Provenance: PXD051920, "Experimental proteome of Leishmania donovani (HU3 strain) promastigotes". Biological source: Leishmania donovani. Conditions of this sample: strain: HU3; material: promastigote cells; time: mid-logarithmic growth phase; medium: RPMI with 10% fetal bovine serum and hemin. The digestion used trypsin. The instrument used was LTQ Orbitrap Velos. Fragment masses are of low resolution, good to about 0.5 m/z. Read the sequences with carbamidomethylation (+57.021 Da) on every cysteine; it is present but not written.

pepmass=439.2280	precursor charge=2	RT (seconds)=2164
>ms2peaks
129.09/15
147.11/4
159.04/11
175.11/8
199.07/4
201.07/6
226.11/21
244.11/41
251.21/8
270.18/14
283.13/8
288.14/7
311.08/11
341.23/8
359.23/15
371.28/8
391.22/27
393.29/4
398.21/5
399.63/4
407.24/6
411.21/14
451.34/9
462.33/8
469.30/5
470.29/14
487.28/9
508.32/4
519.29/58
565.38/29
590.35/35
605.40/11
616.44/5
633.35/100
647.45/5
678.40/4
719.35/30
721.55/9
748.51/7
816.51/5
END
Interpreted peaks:
147.11  y1
391.22  y3
462.33  y4
519.29  y5
590.35  y6
719.35  y7
159.04  b2
288.14  b3
359.23  b4
487.28  b6
129.09  y1-H2O
270.18  b3-H2O
341.23  b4-H2O
398.21  b5-H2O
469.30  b6-H2O
Proposed sequence: ASEAGAPFK (confident, 98%)
Mods: none
Monoisotopic mass: 876.4341 Da
Precursor error: +8.3 ppm
Share of listed intensity explained: 42%
Cleavages seen: 6 of 8
Neutral mass: 876.441 Da
Order not shown by the fragments: A1-S2, P7-F8